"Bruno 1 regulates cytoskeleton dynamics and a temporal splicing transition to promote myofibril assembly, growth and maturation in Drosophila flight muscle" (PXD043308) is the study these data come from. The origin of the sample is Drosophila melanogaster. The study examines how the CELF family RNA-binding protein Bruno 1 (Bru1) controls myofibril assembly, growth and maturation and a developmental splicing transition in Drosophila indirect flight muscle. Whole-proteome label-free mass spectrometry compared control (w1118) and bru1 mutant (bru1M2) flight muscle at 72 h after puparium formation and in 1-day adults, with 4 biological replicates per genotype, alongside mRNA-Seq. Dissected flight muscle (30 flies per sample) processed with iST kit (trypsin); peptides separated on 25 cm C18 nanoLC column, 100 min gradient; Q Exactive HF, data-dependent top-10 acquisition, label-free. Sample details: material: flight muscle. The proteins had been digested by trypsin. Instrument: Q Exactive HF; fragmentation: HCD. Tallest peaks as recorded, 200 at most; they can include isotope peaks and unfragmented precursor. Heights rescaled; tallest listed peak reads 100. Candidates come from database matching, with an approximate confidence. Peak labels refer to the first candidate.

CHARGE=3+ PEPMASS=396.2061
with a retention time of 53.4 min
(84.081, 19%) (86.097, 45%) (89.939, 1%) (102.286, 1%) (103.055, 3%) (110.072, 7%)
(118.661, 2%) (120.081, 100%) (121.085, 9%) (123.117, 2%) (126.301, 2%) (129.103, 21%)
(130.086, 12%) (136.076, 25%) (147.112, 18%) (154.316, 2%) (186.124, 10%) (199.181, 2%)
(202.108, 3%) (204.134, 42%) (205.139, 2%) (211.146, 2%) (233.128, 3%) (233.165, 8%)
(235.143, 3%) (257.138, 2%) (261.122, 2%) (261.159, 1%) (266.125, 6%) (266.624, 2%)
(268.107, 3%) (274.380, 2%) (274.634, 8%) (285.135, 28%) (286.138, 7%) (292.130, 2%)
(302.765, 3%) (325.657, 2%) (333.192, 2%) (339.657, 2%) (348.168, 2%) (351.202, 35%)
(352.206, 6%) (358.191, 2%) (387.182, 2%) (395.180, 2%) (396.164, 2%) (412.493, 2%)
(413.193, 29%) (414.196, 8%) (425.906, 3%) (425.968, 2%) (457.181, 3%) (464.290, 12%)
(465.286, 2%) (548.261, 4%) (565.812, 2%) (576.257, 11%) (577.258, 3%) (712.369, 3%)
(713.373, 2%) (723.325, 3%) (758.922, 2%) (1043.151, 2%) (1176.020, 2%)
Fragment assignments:
Imm-F	120.081
Imm-L/I	86.097
y2	204.134
y3	351.202
b3	413.193
b2	285.135
Imm-Y	136.076
y1-H2O	129.103
Imm-K-NH3	84.081
y1	147.112
y4	464.290
y1-NH3	130.086
b4	576.257
y2-H2O	186.124
Imm-F+i	121.085
int(FI-CO)	233.165
b3+i	414.196
Imm-H	110.072
b2+i	286.138
y3+i	352.206
int(HQ)	266.125
a4	548.261
b5	723.325
b4+i	577.258
y2+i	205.139
y3-H2O	333.192
a2	257.138
int(QY)	292.130
int(FI)	261.159
Call: FHQYFIFGK
Probability correct: 0.99
PTMs: none | Chemical formula: C61H79N13O12 | Calculated monoisotopic mass: 1185.5971 Da | Bonds covered: 7 of 8 | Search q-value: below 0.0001 | Protein's organism: Drosophila melanogaster | Measured neutral mass: 1185.596 Da | Residues the ladder does not order: F1-H2